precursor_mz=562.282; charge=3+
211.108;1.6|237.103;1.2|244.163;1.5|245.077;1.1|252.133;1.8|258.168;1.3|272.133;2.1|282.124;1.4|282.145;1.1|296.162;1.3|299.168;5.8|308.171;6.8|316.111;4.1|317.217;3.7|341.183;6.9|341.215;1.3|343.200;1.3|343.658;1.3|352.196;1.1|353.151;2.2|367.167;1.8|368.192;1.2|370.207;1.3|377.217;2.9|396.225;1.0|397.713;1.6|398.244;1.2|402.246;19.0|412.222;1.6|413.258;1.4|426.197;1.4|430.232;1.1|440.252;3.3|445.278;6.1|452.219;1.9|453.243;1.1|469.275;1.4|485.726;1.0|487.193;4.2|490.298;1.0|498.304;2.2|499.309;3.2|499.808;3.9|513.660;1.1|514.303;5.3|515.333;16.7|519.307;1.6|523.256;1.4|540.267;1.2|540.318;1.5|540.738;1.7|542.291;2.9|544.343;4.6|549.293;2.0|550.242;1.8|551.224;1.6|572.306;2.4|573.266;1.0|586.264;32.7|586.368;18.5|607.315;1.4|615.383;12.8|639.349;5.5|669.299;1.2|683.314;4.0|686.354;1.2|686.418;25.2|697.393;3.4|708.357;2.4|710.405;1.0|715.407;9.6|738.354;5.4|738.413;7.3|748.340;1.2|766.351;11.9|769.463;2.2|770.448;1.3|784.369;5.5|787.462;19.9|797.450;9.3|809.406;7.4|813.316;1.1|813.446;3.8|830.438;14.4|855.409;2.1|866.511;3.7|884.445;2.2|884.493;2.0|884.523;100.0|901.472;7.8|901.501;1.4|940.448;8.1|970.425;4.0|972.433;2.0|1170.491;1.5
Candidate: VHAYDPTADEALLNR (almost certain)
Modifications: none
Elemental formula: C73H113N21O25
Theoretical neutral mass: 1683.8216 Da
Matched intensity: 34%
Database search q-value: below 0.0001
Protein: GTP pyrophosphokinase rsh (spoT, A0A0H3C9W6)
Protein's organism: Caulobacter vibrioides
Neutral mass: 1683.824 Da
Residues the ladder does not order: V1-A3, Y4-D5, L13-R15
Fragment matches:
* 258.168 = y4++
* 272.133 = y2-NH3+
* 308.171 = b3+
* 402.246 = y3+
* 487.193 = HAYD internal
* 498.304 = y4-NH3+
* 515.333 = y4+
* 550.242 = b10++
* 586.264 = b5+
* 586.368 = y5+
* 683.314 = b6+
* 697.393 = y6-H2O+
* 715.407 = y6+
* 766.351 = b7-H2O+
* 784.369 = b7+
* 830.438 = y7+
* 855.409 = b8+
* 884.445 = y8-NH3+
* 901.472 = y8+
* 970.425 = b9+
* 1170.491 = b11+

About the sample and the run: Sample from Caulobacter vibrioides NA1000. The sample: strain: NA1000; material: whole cells. Enzyme: trypsin. MS used: timsTOF Pro.